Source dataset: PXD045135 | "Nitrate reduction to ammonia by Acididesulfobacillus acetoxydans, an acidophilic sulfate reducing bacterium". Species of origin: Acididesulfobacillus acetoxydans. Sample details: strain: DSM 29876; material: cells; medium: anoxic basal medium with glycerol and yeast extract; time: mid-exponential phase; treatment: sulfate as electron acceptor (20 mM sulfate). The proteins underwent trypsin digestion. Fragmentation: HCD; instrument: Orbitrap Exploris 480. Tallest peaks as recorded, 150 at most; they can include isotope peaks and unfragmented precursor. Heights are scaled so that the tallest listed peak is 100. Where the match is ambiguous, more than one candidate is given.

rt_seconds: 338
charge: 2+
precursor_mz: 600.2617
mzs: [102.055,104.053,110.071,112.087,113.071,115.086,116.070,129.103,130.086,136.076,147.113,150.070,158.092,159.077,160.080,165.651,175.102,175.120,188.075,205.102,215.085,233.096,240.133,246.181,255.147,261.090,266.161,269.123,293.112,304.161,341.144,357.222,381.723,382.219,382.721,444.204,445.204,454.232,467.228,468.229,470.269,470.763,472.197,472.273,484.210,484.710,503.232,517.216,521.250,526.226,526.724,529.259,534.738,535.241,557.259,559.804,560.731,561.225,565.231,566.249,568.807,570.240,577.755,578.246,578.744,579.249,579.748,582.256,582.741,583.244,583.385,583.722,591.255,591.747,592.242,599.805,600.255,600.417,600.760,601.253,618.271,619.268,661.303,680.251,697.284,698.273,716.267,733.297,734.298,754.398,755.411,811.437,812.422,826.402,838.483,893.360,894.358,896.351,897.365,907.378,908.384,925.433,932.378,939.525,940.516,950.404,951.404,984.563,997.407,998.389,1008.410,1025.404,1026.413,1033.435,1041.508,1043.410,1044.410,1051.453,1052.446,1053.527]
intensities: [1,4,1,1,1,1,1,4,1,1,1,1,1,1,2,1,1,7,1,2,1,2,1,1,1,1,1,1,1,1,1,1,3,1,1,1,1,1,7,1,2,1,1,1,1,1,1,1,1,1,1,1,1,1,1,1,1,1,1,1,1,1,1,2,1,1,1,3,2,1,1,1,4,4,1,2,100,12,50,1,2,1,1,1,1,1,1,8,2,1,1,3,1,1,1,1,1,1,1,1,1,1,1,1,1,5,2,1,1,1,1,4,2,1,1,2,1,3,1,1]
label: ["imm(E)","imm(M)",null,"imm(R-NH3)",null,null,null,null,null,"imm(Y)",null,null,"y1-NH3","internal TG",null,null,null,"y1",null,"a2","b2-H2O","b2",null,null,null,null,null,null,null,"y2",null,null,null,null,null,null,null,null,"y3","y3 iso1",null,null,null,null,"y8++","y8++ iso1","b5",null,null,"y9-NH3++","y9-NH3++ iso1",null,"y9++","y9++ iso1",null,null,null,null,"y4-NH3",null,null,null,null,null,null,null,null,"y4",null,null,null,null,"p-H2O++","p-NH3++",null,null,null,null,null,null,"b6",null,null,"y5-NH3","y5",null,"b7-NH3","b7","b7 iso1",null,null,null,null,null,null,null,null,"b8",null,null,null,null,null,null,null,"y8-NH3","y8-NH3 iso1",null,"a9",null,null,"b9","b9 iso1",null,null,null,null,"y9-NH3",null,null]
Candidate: MTGGRDDYER (very high)
Chemical formula: C47H74N16O19S
Monoisotopic mass: 1198.5037 Da
Precursor mass error: +4.3 ppm
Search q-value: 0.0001
Species: Acididesulfobacillus acetoxydans
Measured neutral mass: 1198.509 Da
Order not fixed by the main ion series: G3-R5